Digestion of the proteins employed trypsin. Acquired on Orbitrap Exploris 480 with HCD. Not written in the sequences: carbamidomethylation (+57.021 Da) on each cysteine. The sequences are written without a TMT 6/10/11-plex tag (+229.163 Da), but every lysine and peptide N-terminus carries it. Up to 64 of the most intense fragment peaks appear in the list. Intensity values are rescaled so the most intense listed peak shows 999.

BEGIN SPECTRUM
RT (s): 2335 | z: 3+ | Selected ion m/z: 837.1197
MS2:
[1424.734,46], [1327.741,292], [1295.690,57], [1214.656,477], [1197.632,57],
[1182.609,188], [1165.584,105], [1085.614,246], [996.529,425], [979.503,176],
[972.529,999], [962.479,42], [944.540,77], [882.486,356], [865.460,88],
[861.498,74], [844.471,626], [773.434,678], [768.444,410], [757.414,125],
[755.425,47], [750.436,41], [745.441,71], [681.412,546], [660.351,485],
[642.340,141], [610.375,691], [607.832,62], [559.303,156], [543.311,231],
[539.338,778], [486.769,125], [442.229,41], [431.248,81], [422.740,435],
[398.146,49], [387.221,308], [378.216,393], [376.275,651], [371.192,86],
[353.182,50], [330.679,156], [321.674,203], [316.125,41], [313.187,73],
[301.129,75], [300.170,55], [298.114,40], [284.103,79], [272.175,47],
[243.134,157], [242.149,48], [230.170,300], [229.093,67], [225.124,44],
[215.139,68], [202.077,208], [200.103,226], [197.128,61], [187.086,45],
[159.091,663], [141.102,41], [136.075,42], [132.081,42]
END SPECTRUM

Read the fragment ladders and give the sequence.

Precursor neutral mass is 2508.337 Da (m/z 837.1197, charge state 3+).

We read the y series from the C-terminus, starting from water plus a proton (19.018):
y1 376.275: +357.257 = K(+229.16)
y2 539.338: +163.063 = Y
y3 610.375: +71.037 = A
y4 681.412: +71.037 = A
y5 768.444: +87.032 = S
y6 882.486: +114.042 = N
y7 996.529: +114.043 = N
y8 1182.609: +186.080 = W
y9 1295.690: +113.081 = L/I
y10 1424.734: +129.044 = E
Difference between MH+ and the last y ion: 1084.61 = a gap (residues unknown)

Series: b; read from: N-terminus; start: a proton (1.007):
b2 431.248: +430.241 = maybe N + S, after taking off the terminal +229.16; order not shown
b3 559.303: +128.055 = Q
b4 660.351: +101.048 = T
b5 773.434: +113.083 = L/I
b6 844.471: +71.037 = A
b7 972.529: +128.058 = Q
b8 1085.614: +113.085 = L/I
b9 1214.656: +129.042 = E
b10 1327.741: +113.085 = L/I

Reading, N- to C-terminus: <430.241>QTLAQLELWNNSAAYK (unresolved stretches are given as masses). Read L as L or I.

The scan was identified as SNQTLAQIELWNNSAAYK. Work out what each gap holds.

(tmt)-SN weighs 430.238, for the gap of 430.241.
Its calculated mass is 2508.338 Da, and the precursor gives 2508.337.

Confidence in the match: confident, 99%
Interpreted peaks: [(136.075, "imm Y"), (159.091, "imm W"), (197.128, "int TL-H2O"), (200.103, "int AQ"), (215.139, "int TL"), (225.124, "int IE-H2O"), (229.093, "int NN"), (230.170, "cleaved tag"), (242.149, "int QI"), (243.134, "int IE"), (272.175, "int LW-CO"), (298.114, "int NNS-H2O"), (300.170, "int LW"), (301.129, "int WN"), (313.187, "int LAQ"), (316.125, "int NNS"), (353.182, "int QIE-H2O"), (371.192, "int QIE"), (376.275, "y1"), (431.248, "b2"), (442.229, "int AQIE"), (539.338, "y2"), (559.303, "b3"), (610.375, "y3"), (642.340, "b4-H2O"), (660.351, "b4"), (681.412, "y4"), (745.441, "a5"), (750.436, "y5-H2O"), (755.425, "b5-H2O"), (768.444, "y5"), (773.434, "b5"), (844.471, "b6"), (865.460, "y6-NH3"), (882.486, "y6"), (944.540, "a7"), (972.529, "b7"), (979.503, "y7-NH3"), (996.529, "y7"), (1085.614, "b8"), (1165.584, "y8-NH3"), (1182.609, "y8"), (1197.632, "b9-NH3"), (1214.656, "b9"), (1295.690, "y9"), (1327.741, "b10"), (1424.734, "y10")]